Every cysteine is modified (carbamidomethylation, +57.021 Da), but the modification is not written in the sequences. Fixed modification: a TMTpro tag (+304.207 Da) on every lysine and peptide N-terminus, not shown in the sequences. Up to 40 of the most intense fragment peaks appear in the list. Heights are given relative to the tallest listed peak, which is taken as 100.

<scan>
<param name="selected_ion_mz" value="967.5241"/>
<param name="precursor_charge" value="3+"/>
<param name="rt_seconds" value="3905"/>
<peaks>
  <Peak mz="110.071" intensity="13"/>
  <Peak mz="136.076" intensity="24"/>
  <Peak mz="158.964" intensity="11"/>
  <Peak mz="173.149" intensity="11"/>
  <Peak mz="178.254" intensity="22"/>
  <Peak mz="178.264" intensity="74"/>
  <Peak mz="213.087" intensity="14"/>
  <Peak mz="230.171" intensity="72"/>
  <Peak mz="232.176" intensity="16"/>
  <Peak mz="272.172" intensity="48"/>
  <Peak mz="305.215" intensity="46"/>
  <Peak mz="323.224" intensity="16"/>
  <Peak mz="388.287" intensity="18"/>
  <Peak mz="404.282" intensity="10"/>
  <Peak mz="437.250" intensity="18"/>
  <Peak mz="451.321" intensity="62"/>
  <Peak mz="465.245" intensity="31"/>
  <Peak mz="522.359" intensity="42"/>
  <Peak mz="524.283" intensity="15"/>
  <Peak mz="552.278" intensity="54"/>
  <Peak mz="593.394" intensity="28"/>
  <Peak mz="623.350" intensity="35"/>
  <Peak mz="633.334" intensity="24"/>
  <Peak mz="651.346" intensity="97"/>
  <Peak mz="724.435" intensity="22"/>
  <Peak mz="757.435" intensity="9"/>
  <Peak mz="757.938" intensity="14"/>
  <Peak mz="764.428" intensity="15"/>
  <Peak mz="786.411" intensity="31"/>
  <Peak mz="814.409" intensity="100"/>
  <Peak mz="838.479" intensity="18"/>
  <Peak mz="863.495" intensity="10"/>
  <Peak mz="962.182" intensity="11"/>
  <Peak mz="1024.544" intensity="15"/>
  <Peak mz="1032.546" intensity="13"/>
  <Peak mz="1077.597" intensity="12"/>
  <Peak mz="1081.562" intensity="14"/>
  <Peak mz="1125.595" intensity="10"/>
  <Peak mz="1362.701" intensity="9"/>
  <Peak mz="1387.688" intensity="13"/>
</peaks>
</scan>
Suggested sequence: CSVYPLTFDKNENMAAK
Confidence: very strong
Molecular formula: C110[13C]21H209N25[15N]6O37S2 | Calculated monoisotopic mass: 2899.5394 Da | Precursor mass error: +3.8 ppm | Matched intensity: 65% | Bonds covered: 13 of 16 | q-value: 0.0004 | Taxon: Mus musculus | Order taken from the database: P5-L6, F8-D9, N11-E12
Annotation: 136.08 [Imm-Y], 305.22 [whole tag], 437.25 [a(1)], 451.32 [y(1)], 465.25 [b(1)], 522.36 [y(2)], 524.28 [a(2)], 552.28 [b(2)], 593.39 [y(3)], 623.35 [a(3)], 633.33 [b(3)-H2O], 651.35 [b(3)], 724.44 [y(4)], 757.44 [y(8)++], 757.94 [y(8)++ M+1], 786.41 [a(4)], 814.41 [b(4)], 838.48 [y(5)], 1024.54 [b(6)], 1081.56 [y(7)], 1125.60 [b(7)], 1387.69 [b(9)]

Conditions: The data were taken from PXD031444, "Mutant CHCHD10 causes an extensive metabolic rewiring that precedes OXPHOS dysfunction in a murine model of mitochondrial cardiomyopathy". Sample from Mus musculus. The sample: material: heart. Digestion was done with trypsin. Mass spectrometer Orbitrap Fusion Lumos, fragmentation HCD.